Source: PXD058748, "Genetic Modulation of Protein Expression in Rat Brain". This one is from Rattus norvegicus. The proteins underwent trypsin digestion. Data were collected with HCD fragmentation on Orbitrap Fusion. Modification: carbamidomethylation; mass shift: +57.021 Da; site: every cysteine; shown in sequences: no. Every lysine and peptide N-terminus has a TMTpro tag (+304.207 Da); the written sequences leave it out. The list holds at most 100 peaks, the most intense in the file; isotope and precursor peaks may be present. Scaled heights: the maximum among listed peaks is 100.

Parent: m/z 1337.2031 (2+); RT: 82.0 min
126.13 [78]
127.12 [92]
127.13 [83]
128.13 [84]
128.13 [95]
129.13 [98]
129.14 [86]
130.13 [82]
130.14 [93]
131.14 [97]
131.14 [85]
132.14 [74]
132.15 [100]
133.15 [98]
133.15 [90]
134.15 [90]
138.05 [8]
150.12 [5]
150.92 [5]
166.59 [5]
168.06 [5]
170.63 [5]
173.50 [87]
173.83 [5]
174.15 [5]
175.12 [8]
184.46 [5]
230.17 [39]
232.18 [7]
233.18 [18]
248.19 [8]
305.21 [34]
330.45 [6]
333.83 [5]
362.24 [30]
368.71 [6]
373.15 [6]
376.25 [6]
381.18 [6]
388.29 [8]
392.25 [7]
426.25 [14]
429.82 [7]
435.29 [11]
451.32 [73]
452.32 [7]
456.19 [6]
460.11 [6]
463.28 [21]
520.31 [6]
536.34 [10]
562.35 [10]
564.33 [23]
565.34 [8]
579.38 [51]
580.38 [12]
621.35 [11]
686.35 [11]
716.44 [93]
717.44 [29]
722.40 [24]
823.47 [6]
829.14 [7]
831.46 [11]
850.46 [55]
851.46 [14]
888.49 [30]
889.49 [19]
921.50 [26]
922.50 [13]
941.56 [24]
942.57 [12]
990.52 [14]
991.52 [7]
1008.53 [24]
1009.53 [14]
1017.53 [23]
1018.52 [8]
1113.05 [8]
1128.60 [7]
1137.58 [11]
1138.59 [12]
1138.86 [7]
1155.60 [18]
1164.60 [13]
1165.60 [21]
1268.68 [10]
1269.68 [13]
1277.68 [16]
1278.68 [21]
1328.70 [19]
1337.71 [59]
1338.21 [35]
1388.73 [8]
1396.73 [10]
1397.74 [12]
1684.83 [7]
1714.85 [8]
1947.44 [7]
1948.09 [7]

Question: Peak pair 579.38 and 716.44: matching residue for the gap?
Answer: With a residue mass of 137.06, histidine (H) matches the gap of 137.06.

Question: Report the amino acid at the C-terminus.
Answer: Lysine (K)

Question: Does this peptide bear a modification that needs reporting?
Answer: No modifications to list.

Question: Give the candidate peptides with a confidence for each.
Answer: GTTGTQASFLQLFEGDHQK, probable

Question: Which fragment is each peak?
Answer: reporter ion = 126.13 | reporter ion = 127.12 | reporter ion = 127.13 | reporter ion = 128.13 | reporter ion = 128.13 | reporter ion = 129.13 | reporter ion = 129.14 | reporter ion = 130.13 | reporter ion = 130.14 | reporter ion = 131.14 | reporter ion = 131.14 | reporter ion = 132.14 | reporter ion = 132.15 | reporter ion = 133.15 | reporter ion = 133.15 | reporter ion = 134.15 | intact tag = 305.21 | b1 = 362.24 | a2 = 435.29 | y1 = 451.32 | y1+i = 452.32 | b2 = 463.28 | a3 = 536.34 | y2-NH3 = 562.35 | b3 = 564.33 | b3+i = 565.34 | y2 = 579.38 | y2+i = 580.38 | b4 = 621.35 | y3 = 716.44 | y3+i = 717.44 | b5 = 722.40 | y4 = 831.46 | b6 = 850.46 | b6+i = 851.46 | y5 = 888.49 | y5+i = 889.49 | b7 = 921.50 | b7+i = 922.50 | b8-H2O = 990.52 | b8-H2O+i = 991.52 | b8 = 1008.53 | b8+i = 1009.53 | y6 = 1017.53 | b9-H2O = 1137.58 | b9-H2O+i = 1138.59 | b9 = 1155.60 | y7 = 1164.60 | b10 = 1268.68 | b10+i = 1269.68 | y8 = 1277.68 | y8+i = 1278.68 | precursor-NH3(2+) = 1328.70 | b11 = 1396.73 | b11+i = 1397.74

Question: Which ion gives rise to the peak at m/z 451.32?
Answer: That's y1 at m/z 451.32, in other words the last residue (K), charge 1+.

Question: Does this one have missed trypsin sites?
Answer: It has none.

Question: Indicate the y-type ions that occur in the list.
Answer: y1, y2, y3, y4, y5, y6, y7 and y8.